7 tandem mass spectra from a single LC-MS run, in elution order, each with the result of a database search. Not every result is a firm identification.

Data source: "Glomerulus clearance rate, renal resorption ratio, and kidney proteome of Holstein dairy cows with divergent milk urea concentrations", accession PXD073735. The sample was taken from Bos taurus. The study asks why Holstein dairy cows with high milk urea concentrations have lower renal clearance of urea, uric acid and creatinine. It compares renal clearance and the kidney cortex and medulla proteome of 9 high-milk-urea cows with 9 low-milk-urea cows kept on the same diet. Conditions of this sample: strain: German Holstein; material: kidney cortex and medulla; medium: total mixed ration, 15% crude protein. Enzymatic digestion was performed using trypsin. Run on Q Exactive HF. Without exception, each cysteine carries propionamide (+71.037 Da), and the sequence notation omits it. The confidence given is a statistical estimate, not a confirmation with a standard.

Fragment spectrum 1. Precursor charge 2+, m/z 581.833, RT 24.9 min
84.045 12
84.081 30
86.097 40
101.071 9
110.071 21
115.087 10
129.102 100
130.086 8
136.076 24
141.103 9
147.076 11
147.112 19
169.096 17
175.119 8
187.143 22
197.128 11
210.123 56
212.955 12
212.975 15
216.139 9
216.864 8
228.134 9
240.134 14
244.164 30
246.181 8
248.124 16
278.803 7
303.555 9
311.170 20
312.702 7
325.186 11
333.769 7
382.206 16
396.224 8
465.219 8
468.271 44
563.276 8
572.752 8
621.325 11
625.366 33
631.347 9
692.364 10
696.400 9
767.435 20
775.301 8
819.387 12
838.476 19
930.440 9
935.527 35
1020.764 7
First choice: (+27.99)-AKPAAAPAAAAPK
Confidence: likely
Lower-ranked matches: AK(+27.99)PAAAPAAAAPK (unlikely)
Protein: Dihydrolipoyllysine-residue succinyltransferase component of 2-oxoglutarate dehydrogenase complex, mitochondrial (DLST, P11179); Neutral mass: 1161.651 Da
Matched peaks for the first candidate: 84.081: Imm-K-NH3, 129.102: y1-H2O, 130.086: y1-NH3, 147.112: y1, 210.123: b2-H2O, 228.134: b2, 240.134: internal PAA, 244.164: y2, 311.170: internal PAAA, 325.186: b3, 382.206: internal PAAAA, 396.224: b4, 468.271: y11^2, 625.366: y7, 696.400: y8, 767.435: y9, 838.476: y10, 935.527: y11

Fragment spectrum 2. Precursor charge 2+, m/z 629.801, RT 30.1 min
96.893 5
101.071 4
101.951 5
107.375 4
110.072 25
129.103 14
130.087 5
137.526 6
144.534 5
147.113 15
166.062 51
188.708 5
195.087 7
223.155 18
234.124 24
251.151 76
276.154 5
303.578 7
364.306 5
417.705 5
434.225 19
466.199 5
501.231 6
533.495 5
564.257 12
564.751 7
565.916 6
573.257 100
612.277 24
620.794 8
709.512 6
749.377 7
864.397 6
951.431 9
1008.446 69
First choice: IHGSDSVESAEK
Confidence: confident
Mods: none; Cleavages seen: 8 of 11; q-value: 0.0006; Neutral mass: 1257.587 Da
Matched peaks: 110.072: Imm-H, 129.103: y1-H2O, 130.087: y1-NH3, 147.113: y1, 195.087: internal HG, 223.155: a2, 251.151: b2, 276.154: y2, 434.225: y4, 564.257: y11-H2O^2, 564.751: y11-NH3^2, 573.257: y11^2, 620.794: p-H2O^2, 749.377: y7, 864.397: y8, 951.431: y9, 1008.446: y10

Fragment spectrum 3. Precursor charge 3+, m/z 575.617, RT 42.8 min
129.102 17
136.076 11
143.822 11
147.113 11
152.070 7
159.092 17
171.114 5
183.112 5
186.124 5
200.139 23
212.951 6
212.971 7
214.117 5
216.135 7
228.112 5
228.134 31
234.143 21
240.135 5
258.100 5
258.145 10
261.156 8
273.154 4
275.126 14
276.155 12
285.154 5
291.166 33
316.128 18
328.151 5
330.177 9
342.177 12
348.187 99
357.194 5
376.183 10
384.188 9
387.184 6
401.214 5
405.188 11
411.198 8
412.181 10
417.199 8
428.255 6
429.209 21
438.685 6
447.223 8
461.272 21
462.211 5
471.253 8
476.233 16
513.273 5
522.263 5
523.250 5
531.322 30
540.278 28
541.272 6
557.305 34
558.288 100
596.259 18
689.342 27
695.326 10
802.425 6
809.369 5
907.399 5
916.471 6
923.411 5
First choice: no reliable match
Neutral mass: 1723.829 Da

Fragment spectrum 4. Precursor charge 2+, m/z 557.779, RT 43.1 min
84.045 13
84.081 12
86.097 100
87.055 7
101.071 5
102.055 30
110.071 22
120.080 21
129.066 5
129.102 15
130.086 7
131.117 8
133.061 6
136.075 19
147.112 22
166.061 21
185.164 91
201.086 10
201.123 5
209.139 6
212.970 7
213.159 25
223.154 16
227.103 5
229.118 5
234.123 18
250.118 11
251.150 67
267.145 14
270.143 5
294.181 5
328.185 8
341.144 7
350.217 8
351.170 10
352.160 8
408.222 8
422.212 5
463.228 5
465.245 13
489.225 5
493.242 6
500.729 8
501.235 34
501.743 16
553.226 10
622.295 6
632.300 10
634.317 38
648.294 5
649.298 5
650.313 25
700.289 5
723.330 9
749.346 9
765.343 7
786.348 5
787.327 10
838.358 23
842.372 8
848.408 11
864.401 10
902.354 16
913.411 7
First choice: LHVDP(+15.99)ENFK
Confidence: likely
Neutral mass: 1113.543 Da
Matched peaks: 84.045: Imm-E-H2O, 84.081: Imm-K-NH3, 86.097: Imm-L/I, 87.055: Imm-N, 102.055: Imm-E, 110.071: Imm-H, 120.080: Imm-F, 129.102: y1-H2O, 130.086: y1-NH3, 147.112: y1, 223.154: a2, 251.150: b2, 294.181: y2, 350.217: b3, 352.160: internal HVD, 408.222: y3, 465.245: b4, 501.235: y8^2, 632.300: y5-H2O, 650.313: y5, 765.343: y6, 864.401: y7

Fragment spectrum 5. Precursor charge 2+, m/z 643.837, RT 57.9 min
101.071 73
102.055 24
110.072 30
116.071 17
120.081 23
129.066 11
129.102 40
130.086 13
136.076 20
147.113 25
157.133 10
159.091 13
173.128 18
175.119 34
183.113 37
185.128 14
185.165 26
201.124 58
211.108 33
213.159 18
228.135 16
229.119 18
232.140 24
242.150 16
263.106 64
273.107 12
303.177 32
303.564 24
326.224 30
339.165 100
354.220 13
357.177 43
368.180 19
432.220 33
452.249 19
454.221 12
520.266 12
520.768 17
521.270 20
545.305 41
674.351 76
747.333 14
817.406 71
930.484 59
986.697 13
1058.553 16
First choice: EVQLE(+14.02)ELEAGR
Confidence: probable
Mods: methylation on E5; Cleavages seen: 9 of 10; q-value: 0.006; Protein: Galactokinase (GALK1, A6H768); Neutral mass: 1285.659 Da
Matched peaks: 101.071: Imm-Q, 102.055: a1, 129.066: internal AG, 175.119: y1, 201.124: a2, 211.108: b2-H2O, 228.135: internal VQ, 229.119: b2, 232.140: y2, 242.150: internal QL, 273.107: internal E(+14.02)E, 303.177: y3, 339.165: b3-H2O, 357.177: b3, 432.220: y4, 452.249: b4-H2O, 520.768: y9-H2O^2, 521.270: y9-NH3^2, 545.305: y5, 674.351: y6, 817.406: y7, 930.484: y8, 1058.553: y9

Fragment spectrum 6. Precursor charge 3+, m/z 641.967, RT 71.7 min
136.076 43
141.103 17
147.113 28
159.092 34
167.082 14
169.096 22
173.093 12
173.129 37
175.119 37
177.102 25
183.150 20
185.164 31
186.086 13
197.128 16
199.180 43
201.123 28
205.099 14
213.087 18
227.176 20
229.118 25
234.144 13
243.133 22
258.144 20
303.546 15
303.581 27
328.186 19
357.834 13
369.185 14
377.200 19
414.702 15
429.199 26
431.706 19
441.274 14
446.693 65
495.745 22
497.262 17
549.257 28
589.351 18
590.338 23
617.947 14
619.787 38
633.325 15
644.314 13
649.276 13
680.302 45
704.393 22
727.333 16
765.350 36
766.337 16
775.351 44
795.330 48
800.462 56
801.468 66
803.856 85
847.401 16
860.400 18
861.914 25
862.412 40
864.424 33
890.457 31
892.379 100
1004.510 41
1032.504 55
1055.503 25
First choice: GFIGPGVDVPAPDMSTGER, carrying a sodium ion in place of a proton (+21.982 Da) at an undetermined site
Confidence: probable
Neutral mass: 1922.879 Da
Matched peaks: 175.119: y1, 177.102: a2, 205.099: b2, 446.693: y8^2, 549.257: y5, 680.302: y6, 765.350: b8, 766.337: y15-H2O^2, 775.351: y15^2, 795.330: y7, 803.856: y16^2, 860.400: y17^2, 864.424: b9, 892.379: y8, 1004.510: a11, 1032.504: b11

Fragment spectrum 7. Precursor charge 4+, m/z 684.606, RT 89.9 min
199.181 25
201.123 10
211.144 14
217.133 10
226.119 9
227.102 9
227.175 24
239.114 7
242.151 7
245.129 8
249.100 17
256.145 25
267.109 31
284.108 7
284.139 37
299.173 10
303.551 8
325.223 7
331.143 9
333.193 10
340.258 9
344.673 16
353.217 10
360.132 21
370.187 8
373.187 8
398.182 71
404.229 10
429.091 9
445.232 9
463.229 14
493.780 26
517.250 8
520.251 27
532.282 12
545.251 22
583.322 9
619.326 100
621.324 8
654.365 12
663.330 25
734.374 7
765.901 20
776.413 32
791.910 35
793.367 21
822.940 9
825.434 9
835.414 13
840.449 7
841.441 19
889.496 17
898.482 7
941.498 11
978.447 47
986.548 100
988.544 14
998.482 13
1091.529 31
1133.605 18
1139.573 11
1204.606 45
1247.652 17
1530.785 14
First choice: HEPVGVCGQIIPWNFPLLMQAWK isolated at M+1
Confidence: confident
Mods: only the fixed ones; Cleavages seen: 17 of 22; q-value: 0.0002; Protein: Aldehyde dehydrogenase, mitochondrial (ALDH2, P20000); Neutral mass: 2734.395 Da (M+1 peak)
Matched peaks: 199.181: internal II-CO, 211.144: internal IP, 217.133: internal FP-CO, 227.102: internal EP, 227.175: internal II, 239.114: a2, 242.151: internal QI, 245.129: internal FP, 249.100: b2-H2O, 256.145: internal PW-CO, 267.109: b2, 284.139: internal PW, 299.173: internal GQI, 331.143: internal GVC, 333.193: y2, 353.217: internal PVGV, 360.132: internal CGQ, 373.187: internal LMQ, 398.182: internal PWN, 404.229: y3, 463.229: b4, 493.780: y8^2, 520.251: b5, 532.282: y4, 545.251: internal PWNF, 619.326: b6, 654.365: internal PLLMQA, 663.330: y5, 765.901: y12^2, 776.413: y6, 793.367: b7, 889.496: y7, 978.447: b9, 986.548: y8, 1091.529: b10, 1133.605: y9, 1204.606: b11, 1247.652: y10, 1530.785: y12